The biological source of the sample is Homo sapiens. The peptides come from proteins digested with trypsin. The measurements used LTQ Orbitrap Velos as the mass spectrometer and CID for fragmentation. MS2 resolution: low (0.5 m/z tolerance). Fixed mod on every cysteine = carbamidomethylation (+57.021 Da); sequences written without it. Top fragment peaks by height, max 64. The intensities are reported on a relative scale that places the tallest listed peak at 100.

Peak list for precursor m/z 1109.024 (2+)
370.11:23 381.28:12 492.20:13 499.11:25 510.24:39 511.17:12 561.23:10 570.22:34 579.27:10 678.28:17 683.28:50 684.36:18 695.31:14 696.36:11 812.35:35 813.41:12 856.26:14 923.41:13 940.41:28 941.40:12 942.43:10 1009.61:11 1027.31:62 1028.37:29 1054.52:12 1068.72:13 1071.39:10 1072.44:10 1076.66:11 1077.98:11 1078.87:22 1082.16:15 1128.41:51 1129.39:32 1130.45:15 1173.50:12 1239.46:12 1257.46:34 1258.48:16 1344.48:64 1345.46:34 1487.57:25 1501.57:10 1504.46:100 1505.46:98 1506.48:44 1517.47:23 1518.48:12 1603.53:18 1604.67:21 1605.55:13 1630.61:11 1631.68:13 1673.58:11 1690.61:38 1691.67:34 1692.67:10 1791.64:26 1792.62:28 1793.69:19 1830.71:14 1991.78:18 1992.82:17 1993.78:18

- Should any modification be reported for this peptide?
  Yes. The peptide carries the following: a heavy SILAC label on R20.

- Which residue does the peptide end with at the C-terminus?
  Arginine, written R.

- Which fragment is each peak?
  y3: 370.11
y4: 499.11
y5: 570.22
y6: 683.28
y6 iso1: 684.36
b7-18: 695.31
y7: 812.35
y7 iso1: 813.41
b8-17: 856.26
y8-17: 923.41
y8: 940.41
y8 iso1: 941.40
y9: 1027.31
y9 iso1: 1028.37
b10-18: 1071.39
y10: 1128.41
y10 iso1: 1129.39
y11-18: 1239.46
y11: 1257.46
y11 iso1: 1258.48
y12: 1344.48
y12 iso1: 1345.46
y13-17: 1487.57
y13: 1504.46
y13 iso1: 1505.46
b14-17: 1517.47
b14-17 iso1: 1518.48
y14: 1603.53
y14 iso1: 1604.67
b15-17: 1630.61
b15-17 iso1: 1631.68
y15-17: 1673.58
y15: 1690.61
y15 iso1: 1691.67
y16: 1791.64
y16 iso1: 1792.62
b17-17: 1830.71
y18: 1991.78
y18 iso1: 1992.82

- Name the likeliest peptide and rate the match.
  1) QPTVTSVCSETSQELAEGQR(+10.01) (confident, 99%)

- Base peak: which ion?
  The m/z 1504.46 peak is y13, meaning the last 13 residues (CSETSQELAEGQR), charge 1+.

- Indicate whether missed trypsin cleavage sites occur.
  None present.